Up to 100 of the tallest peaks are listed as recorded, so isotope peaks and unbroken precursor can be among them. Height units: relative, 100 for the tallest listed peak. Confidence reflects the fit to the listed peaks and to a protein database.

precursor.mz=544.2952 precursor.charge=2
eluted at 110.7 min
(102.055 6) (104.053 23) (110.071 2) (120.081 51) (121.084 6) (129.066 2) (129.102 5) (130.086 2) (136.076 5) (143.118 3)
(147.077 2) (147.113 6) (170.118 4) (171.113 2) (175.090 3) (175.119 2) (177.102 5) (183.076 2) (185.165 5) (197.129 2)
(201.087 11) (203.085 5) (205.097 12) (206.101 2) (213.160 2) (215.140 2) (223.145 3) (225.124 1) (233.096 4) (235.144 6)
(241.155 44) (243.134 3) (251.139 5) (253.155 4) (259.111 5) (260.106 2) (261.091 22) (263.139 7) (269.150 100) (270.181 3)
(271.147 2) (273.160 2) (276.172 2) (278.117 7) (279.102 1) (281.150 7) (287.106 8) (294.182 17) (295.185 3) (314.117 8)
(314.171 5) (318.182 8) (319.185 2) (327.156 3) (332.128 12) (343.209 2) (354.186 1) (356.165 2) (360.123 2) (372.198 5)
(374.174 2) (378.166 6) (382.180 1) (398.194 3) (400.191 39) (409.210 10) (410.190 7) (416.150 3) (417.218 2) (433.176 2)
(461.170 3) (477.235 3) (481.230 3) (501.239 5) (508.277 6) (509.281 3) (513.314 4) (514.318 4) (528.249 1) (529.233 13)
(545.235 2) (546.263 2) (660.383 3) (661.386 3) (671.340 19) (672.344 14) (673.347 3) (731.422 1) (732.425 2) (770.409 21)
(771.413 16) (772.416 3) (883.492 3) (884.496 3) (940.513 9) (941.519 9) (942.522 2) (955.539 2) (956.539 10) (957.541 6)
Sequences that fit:
1. FGLVYVDFK | 0.99
Modifications: none
Calculated mass: 1086.5750 Da
Matched intensity: 35%
Cleavages seen: 8 of 8
Neutral mass: 1086.576 Da
Order taken from the database: none
Annotated peaks: 147.113 (y1), 294.182 (y2), 409.210 (y3), 508.277 (y4), 671.340 (y5), 770.409 (y6), 883.492 (y7), 940.513 (y8), 205.097 (b2), 318.182 (b3), 129.102 (y1-H2O), 130.086 (y1-NH3), 276.172 (y2-H2O), 177.102 (a2), 270.181 (GLV internal), 378.166 (YVD internal), 477.235 (VYVD internal), 120.081 (immonium F), 136.076 (immonium Y), 121.084 (immonium F iso1), 206.101 (b2 iso1), 295.185 (y2 iso1), 319.185 (b3 iso1), 509.281 (y4 iso1), 672.344 (y5 iso1), 673.347 (y5 iso2), 771.413 (y6 iso1), 772.416 (y6 iso2), 941.519 (y8 iso1), 942.522 (y8 iso2)

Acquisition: Phenol protein extraction with phosphatase inhibitors, SP3 trypsin digestion, TiO2 phosphopeptide enrichment; nanoLC (PepMap Neo C18, 120 min gradient) on Orbitrap Exploris 240, data-dependent HCD, label-free. Sample conditions: organism: Phelipanche ramosa; material: seeds. Enzymatic digestion was performed using trypsin. Fragmentation: HCD; instrument: Orbitrap Exploris 240.